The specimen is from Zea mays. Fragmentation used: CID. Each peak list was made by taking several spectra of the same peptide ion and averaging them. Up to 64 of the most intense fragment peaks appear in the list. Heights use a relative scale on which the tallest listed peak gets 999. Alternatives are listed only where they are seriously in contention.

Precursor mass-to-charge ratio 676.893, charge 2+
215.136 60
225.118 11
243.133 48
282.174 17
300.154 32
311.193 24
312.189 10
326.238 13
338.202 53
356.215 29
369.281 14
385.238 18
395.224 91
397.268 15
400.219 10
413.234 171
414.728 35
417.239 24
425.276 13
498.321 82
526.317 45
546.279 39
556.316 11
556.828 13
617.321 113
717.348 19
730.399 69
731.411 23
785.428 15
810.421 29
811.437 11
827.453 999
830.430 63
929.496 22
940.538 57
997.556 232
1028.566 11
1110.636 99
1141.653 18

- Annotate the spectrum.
  417.239 = y3, 546.279 = y4, 617.321 = y5, 730.399 = y6, 827.453 = y7, 940.538 = y8, 997.556 = y9, 1110.636 = y10, 243.133 = b2, 356.215 = b3, 413.234 = b4, 526.317 = b5, 400.219 = y3-NH3, 810.421 = y7-NH3, 225.118 = b2-H2O, 338.202 = b3-H2O, 395.224 = b4-H2O, 215.136 = a2, 385.238 = a4, 498.321 = a5, 282.174 = int(PLA), 731.411 = y6 isotope, 811.437 = y7-NH3 isotope

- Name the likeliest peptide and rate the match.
  1) ELLGLPLAELER, probability 99%

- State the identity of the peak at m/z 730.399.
  The ion y6 accounts for m/z 730.399: the last 6 residues (LAELER), charge 1+.

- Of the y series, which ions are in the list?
  y3, y4, y5, y6, y7, y8, y9 and y10.

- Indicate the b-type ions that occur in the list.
  b2, b3, b4 and b5.

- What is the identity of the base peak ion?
  m/z 827.453: y7, the last 7 residues (PLAELER), charge 1+.